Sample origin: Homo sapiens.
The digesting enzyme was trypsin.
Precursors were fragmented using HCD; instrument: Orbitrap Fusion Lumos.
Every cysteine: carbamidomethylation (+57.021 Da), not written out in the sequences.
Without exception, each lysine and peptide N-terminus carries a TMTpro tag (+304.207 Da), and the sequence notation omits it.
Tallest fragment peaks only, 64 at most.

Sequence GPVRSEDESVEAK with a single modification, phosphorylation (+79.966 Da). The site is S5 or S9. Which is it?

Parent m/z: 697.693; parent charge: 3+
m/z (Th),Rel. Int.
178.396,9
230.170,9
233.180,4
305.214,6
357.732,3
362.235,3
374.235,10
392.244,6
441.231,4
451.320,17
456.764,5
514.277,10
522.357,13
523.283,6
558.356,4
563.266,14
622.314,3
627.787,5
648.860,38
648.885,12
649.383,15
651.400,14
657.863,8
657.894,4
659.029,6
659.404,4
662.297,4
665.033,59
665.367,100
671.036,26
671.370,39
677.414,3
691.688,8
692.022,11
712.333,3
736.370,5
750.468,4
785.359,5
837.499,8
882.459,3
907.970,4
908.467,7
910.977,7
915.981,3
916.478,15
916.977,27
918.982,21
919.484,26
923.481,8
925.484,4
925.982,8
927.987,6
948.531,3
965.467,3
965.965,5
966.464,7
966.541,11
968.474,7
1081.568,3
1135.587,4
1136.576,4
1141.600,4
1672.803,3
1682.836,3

Site = S5; peptide = GPVRS(+79.97)EDESVEAK. The observation of b(7)^2 at 563.266, y(5) at 837.499 and y(6) at 966.541 is consistent with S5 and inconsistent with S9.

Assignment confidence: very strong
Peak identities:
mz,ion
305.214,tag ion
357.732,b(4)^2
362.235,b(1)
392.244,b(5)-H3PO4^2
441.231,b(5)^2
451.320,y(1)
456.764,b(6)-H3PO4^2
514.277,b(7)-H3PO4^2
522.357,y(2)
558.356,b(3)
563.266,b(7)^2
622.314,b(9)-H3PO4^2
627.787,b(8)^2
651.400,y(3)
662.297,b(9)-H2O^2
665.033,precursor-H3PO4^3
665.367,precursor-H3PO4^3 M+1
691.688,precursor-H2O^3
692.022,precursor-NH3^3
736.370,b(11)-H3PO4^2
750.468,y(4)
785.359,b(11)^2
837.499,y(5)
948.531,y(6)-H2O
966.541,y(6)
1081.568,y(7)